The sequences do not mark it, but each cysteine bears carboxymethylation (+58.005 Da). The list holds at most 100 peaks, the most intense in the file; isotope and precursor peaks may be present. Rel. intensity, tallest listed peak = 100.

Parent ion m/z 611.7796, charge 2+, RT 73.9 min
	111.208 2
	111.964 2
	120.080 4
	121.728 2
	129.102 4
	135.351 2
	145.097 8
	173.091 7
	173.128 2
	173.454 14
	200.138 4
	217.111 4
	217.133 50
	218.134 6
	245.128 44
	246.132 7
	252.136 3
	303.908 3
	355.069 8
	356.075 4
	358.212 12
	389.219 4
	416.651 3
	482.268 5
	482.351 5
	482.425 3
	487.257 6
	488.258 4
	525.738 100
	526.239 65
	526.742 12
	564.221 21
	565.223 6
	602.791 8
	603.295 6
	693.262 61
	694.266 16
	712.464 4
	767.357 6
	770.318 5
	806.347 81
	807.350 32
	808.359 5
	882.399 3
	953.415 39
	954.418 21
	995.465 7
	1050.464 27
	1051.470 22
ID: ATPFIECNGGR (very strong, 99%)
Error: -0.1 ppm | Bonds covered: 5 of 10 | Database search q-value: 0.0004 | Protein match: Collagen alpha-2(IV) chain (Col4a2, P08122) | Location: 1647-1657
Matched peaks:
y9(2+) 525.738
y7 806.347
y9(2+) isotope 526.239
y6 693.262
int(PF-CO) 217.133
int(PF) 245.128
y8 953.415
y7 isotope 807.350
y9 1050.464
y9 isotope 1051.470
y8 isotope 954.418
y5 564.221
y6 isotope 694.266
y9(2+) 2nd isotope 526.742
int(PFI) 358.212
a2 145.097
b2 173.091
int(PF) isotope 246.132
y5 isotope 565.223
int(PF-CO) isotope 218.134
int(PFIE) 487.257
y7 2nd isotope 808.359
immonium F 120.080
int(PFIE) isotope 488.258
b3-H2O 252.136

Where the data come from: Species sampled: Mus musculus. EV proteins from 200 ml conditioned medium; 20 µg in-gel stacking, DTT reduction, alkylation, trypsin; C18 nanoLC 3 h gradient; Orbitrap Fusion DDA, MS1 120k, HCD 15k, top speed. Digest: trypsin. The instrument was Orbitrap Fusion.